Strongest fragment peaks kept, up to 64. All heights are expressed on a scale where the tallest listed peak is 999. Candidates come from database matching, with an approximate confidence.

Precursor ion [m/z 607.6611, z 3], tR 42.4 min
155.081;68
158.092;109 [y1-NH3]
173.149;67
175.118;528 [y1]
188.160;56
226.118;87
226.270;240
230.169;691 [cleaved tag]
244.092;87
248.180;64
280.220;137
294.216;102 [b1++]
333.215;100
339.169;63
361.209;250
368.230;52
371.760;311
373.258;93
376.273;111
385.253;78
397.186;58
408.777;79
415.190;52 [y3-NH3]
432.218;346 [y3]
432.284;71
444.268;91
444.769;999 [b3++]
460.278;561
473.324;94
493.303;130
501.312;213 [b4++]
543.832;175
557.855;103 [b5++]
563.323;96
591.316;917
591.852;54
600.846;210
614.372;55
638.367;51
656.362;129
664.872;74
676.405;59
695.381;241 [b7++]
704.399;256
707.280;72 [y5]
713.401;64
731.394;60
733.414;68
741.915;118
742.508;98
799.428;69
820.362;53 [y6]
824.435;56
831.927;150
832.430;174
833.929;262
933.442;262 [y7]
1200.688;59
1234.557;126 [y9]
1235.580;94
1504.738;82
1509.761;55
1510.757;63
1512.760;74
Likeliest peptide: [TMT6plex]-K[TMT6plex]WDLIC[Carbamidomethyl]DQER, probability 99%
PTMs: a TMT 6/10/11-plex tag on the N-terminus, a TMT 6/10/11-plex tag on K1 and carbamidomethylation on C6 | Error: -2.3 ppm | Explained intensity: 37% | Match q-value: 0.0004 | Organism: Homo sapiens | Residues the ladder does not order: W2-D3, C6-D7, Q8-E9

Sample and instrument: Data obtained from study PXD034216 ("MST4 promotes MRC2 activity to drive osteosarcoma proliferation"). Source organism: Homo sapiens. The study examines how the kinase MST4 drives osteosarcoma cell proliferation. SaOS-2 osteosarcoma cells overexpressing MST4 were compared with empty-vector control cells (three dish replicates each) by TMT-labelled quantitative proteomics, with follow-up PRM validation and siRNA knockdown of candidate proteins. The sample: strain: SaOS-2; material: osteosarcoma cells; tmt mix: MST4 overexpression and empty vector control, three replicates each. Proteolysis: trypsin. MS2 spectra: HCD, acquired on Orbitrap Fusion.